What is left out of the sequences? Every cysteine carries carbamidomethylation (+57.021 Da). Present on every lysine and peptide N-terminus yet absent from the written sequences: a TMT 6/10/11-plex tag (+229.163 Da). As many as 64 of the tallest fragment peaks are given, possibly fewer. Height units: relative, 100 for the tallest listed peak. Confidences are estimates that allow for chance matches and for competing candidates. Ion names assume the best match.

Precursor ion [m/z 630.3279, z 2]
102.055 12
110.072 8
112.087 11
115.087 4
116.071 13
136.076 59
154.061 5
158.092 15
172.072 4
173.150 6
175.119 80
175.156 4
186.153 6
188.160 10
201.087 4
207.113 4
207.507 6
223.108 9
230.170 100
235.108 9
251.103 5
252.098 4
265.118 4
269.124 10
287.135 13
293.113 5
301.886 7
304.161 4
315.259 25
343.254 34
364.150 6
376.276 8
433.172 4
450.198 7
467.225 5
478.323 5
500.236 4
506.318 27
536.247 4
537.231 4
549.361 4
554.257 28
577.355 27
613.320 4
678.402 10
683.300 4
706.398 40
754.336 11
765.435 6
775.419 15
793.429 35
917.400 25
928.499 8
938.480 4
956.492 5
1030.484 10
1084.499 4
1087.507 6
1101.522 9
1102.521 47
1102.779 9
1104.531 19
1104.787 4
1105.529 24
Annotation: 230.17: intact tag, 175.12: y1, 136.08: imm Y, 706.40: b4, 793.43: b5, 343.25: b1, 554.26: y4, 577.36: b3, 506.32: b2, 917.40: y7, 315.26: a1, 158.09: y1-NH3, 775.42: b5-H2O, 287.14: y2-NH3, 102.06: imm E, 754.34: y6, 112.09: imm R-NH3, 678.40: a4, 223.11: internal SY-CO, 235.11: internal YA, 928.50: a6, 450.20: y3-NH3, 765.44: a5, 364.15: internal YAE, 478.32: a2, 251.10: internal SY, 293.11: internal YE, 467.23: y3, 956.49: b6, 207.11: internal YA-CO, 201.09: internal AE, 938.48: b6-H2O, 265.12: internal YE-CO, 549.36: a3, 304.16: y2, 537.23: y4-NH3, 536.25: y4-H2O, 683.30: y5
Sequence: LYAESYER
Confidence: high, 99%
Modified residues: only the fixed ones
Precursor error: +1.3 ppm
Share of listed intensity explained: 74%
Protein match: Phosphoglucomutase-like protein 5 (Pgm5, Q8BZF8)
Location: 521-528
Order not fixed by the main ion series: none

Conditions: The sample under study is from Mus musculus. Conditions of this sample: material: heart; mixed conditions: sexes and strains or genotypes in one TMT set; fraction: 3. The proteins were cleaved with trypsin. Instrument and fragmentation method: Q Exactive HF, HCD.